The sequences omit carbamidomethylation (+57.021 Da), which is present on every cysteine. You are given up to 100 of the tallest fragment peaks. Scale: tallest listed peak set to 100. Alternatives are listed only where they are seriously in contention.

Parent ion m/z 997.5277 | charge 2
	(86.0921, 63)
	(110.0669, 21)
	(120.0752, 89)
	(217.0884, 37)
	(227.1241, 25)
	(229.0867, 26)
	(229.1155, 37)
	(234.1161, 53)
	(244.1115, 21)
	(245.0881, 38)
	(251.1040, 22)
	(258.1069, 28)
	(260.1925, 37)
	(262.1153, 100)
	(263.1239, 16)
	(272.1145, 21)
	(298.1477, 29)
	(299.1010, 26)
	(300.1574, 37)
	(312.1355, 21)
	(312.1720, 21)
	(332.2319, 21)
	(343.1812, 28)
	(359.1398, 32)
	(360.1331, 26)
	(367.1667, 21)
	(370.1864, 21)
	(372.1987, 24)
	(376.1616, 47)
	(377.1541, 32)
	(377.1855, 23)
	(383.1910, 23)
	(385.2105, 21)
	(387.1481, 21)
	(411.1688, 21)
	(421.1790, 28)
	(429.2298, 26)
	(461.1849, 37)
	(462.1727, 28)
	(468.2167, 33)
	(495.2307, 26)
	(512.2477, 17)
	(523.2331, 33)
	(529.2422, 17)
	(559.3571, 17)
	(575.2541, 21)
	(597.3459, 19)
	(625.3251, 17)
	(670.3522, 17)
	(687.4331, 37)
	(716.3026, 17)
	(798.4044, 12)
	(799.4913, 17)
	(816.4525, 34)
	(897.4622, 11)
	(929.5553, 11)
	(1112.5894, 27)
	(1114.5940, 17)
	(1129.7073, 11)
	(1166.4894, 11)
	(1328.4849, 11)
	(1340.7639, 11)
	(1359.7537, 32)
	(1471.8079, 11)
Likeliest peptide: FNNFINDSLLEGAIDALK
Estimated confidence: fairly high, 90%
Runners-up: n/a
Chemical formula: C90H140N22O29
Theoretical neutral mass: 1993.0157 Da
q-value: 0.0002
Source protein: 6,7-dimethyl-8-ribityllumazine synthase (ribH, A6T5E8)
Stretches of unproven order: F1-N2, I5-L10, E11-A16, L17-K18
Marked peaks:
260.1925 y2
816.4525 y8
1471.8079 y14
262.1153 b2
376.1616 b3
523.2331 b4
429.2298 y4-NH3
244.1115 b2-H2O
245.0881 b2-NH3
359.1398 b3-NH3
258.1069 int. EGA
300.1574 int. LEG

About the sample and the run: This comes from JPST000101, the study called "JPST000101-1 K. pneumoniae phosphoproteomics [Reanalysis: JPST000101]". The sample originates from Klebsiella pneumoniae. Experimental condition: extract: phosphopeptide enrichment. The proteins were cleaved with trypsin. Source instrument: TripleTOF 5600.